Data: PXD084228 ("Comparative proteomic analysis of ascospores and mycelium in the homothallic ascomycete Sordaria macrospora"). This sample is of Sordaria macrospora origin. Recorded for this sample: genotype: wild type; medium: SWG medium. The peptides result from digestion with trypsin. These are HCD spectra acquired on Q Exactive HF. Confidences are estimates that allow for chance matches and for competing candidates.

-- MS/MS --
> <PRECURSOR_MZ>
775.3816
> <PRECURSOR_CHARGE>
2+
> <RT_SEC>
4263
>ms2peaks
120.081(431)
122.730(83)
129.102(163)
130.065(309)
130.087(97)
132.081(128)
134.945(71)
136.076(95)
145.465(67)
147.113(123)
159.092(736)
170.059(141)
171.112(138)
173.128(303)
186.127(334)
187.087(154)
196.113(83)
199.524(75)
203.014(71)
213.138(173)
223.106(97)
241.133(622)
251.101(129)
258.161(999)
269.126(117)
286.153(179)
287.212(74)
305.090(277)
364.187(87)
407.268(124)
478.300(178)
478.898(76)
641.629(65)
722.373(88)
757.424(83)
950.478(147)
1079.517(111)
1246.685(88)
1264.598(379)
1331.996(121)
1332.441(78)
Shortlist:
  WVNAEDIEDAFLK - 99%
PTMs: none | Error: +1.7 ppm | Explained intensity: 48% | Bonds covered: 7 of 12 | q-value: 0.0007 | Taxon: Sordaria macrospora
Interpreted peaks:
258.161 a2
159.092 immonium W
120.081 immonium F
1264.598 y11
286.153 b2
478.300 y4
129.102 y1-H2O
950.478 y8
407.268 y3
147.113 y1
1079.517 y9
130.087 y1-NH3
722.373 y6